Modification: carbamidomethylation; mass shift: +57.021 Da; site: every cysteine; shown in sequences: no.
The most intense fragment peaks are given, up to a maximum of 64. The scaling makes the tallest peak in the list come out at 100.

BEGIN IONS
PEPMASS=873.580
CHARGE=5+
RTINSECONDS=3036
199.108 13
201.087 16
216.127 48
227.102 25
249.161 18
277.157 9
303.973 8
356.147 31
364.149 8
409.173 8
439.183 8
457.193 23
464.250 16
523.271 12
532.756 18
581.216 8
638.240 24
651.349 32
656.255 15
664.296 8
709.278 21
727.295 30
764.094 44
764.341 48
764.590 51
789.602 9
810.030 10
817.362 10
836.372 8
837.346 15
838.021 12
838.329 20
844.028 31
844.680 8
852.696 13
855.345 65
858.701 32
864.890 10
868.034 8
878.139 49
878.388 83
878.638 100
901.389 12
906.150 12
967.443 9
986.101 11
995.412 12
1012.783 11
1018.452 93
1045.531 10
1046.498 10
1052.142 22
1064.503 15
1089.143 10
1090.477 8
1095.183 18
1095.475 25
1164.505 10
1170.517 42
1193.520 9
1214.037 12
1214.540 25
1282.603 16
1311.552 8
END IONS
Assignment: EPAEGDGAQPEETPGDDNKPDETQGKPEHDEPGAWEETFK (prob. 90%)
Modified residues: none; Calculated mass: 4362.8585 Da; Bonds covered: 11 of 39; Protein match: Neutral alpha-glucosidase AB (GANAB, F1N6Y1); Residues: 214-253; Species: Bos taurus; Neutral mass: 4362.864 Da
Fragment annotation: 1018.452 (y27+++), 855.345 (b9), 1170.517 (y31+++), 356.147 (int. PEE), 727.295 (b8), 227.102 (b2), 1214.540 (y21++ 13C), 638.240 (b7-H2O), 457.193 (int. PEET), 1052.142 (y28+++), 709.278 (b8-H2O), 838.329 (b9-NH3), 532.756 (y9++), 656.255 (b7), 837.346 (b9-H2O), 1064.503 (y9), 199.108 (a2), 1214.037 (y21++), 986.101 (y26+++), 1046.498 (y9-H2O), 967.443 (y8), 277.157 (y2-NH3), 1311.552 (b13), 409.173 (b4-H2O), 836.372 (y14++), 581.216 (b6-H2O)

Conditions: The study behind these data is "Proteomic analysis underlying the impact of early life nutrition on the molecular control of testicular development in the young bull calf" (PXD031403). This sample is of Bos taurus origin. Conditions of this sample: material: testes parenchyma. The digesting enzyme was trypsin. Spectra were acquired by HCD fragmentation; the instrument was Q Exactive.